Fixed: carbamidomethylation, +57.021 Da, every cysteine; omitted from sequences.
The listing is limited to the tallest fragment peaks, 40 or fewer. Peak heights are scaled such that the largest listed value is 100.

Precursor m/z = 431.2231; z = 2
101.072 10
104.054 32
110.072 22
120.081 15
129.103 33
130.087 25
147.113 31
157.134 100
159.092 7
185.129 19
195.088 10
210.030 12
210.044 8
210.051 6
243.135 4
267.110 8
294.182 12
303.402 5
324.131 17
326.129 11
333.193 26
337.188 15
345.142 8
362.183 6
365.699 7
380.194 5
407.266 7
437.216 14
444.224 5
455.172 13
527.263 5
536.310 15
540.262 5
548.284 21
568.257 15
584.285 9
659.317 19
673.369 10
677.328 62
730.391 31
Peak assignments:
104.054 → imm M
110.072 → imm H
120.081 → imm F
129.103 → y1-18
130.087 → y1-17
147.113 → y1
294.182 → y2
324.131 → GHE internal
326.129 → b3
337.188 → y5^2+
362.183 → HEL-18 internal
365.699 → y6^2+
380.194 → HEL internal
407.266 → y3
437.216 → GHEL internal
455.172 → b4
527.263 → HELF internal
536.310 → y4
540.262 → a5
568.257 → b5
673.369 → y5
730.391 → y6
Matches:
* MGHELFK | 0.90
Mods: none | Chemical formula: C39H60N10O10S | Calculated mass: 860.4215 Da | Protein: Succinate--CoA ligase [ADP/GDP-forming] subunit alpha, mitochondrial (Scsalpha1, Q94522) | Residues: 314-320 | Neutral mass: 860.432 Da

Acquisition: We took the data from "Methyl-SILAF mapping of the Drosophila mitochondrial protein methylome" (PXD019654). The biological material was derived from Drosophila melanogaster. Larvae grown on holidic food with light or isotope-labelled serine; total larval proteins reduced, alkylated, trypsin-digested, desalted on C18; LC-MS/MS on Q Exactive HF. Protease used: trypsin. The technique used to fragment the peptides was HCD.